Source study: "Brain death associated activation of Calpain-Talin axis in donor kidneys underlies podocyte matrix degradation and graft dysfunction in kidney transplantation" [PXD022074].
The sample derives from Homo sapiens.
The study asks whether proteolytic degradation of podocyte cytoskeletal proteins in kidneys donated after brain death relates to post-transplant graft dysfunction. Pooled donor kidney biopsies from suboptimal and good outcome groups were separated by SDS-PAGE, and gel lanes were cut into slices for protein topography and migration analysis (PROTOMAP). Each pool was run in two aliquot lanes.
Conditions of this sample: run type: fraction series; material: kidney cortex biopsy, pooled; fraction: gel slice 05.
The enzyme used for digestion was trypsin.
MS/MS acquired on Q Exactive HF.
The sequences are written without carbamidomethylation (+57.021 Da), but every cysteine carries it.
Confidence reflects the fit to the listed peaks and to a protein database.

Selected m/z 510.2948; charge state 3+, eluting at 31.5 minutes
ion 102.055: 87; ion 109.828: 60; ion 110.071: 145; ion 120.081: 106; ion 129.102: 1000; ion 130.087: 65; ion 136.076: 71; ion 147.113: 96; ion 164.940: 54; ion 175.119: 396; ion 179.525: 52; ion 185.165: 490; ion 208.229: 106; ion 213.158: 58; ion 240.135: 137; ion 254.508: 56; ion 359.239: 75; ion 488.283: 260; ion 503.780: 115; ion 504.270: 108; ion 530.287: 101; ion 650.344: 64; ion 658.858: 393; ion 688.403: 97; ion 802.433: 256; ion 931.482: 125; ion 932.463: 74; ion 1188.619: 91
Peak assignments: 175.119 y(1), 359.239 y(3), 488.283 y(4), 688.403 y(6), 802.433 y(7), 931.482 y(8), 530.287 y(9)²⁺, 1188.619 y(10), 658.858 y(11)²⁺, 213.158 b(2), 650.344 y(11)-NH3²⁺, 185.165 a(2), 102.055 imm. E
Peptide: VIKEKENSLEAIR
ID confidence: very high
Mods: none; Chemical formula: C66H117N19O22; Calculated mass: 1527.8621 Da; Share of listed intensity explained: 53%; Backbone bonds with an ion: 9 of 12; Protein match: CAP-Gly domain-containing linker protein 1 (CLIP1, P30622); Residues: 702-714; Observed mass: 1527.863 Da